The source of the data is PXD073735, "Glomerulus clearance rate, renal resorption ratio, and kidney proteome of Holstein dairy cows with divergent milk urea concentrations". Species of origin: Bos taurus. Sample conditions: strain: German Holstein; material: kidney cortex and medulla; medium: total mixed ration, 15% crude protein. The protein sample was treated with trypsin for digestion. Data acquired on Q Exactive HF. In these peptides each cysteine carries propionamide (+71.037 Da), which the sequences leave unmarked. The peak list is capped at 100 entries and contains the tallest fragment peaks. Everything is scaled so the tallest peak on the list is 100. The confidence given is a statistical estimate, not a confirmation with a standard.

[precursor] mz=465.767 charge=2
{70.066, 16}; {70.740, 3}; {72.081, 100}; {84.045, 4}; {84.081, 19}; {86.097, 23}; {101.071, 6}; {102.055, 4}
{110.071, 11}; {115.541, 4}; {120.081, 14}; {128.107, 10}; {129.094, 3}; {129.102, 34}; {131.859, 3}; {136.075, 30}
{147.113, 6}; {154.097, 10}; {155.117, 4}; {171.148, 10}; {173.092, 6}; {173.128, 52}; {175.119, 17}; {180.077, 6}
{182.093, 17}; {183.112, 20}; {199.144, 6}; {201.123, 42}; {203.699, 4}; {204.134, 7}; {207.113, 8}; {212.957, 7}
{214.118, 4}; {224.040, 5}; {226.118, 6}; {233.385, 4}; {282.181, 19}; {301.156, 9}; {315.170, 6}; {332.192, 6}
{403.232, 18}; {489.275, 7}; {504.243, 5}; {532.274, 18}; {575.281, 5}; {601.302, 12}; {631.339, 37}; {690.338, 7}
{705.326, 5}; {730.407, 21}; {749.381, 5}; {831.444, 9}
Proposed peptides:
* VTVVEAQGK (prob. 99%)
PTMs: none
Chemical formula: C40H71N11O14
Calculated mass: 929.5182 Da
Intensity explained: 60%
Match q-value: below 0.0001
Protein match: RILP-like protein 1 (RILPL1, Q17QG3)
Precursor neutral mass: 929.519 Da
Order not shown by the fragments: V1-T2
Marked peaks:
Imm-V: 72.081
Imm-E-H2O: 84.045
Imm-K-NH3: 84.081
Imm-Q: 101.071
Imm-E: 102.055
y1-H2O: 129.102
y1: 147.113
int VV-CO: 171.148
a2: 173.128
b2-H2O: 183.112
int VV: 199.144
b2: 201.123
y2: 204.134
b3-H2O: 282.181
y3: 332.192
y4: 403.232
y5: 532.274
y6: 631.339
y7: 730.407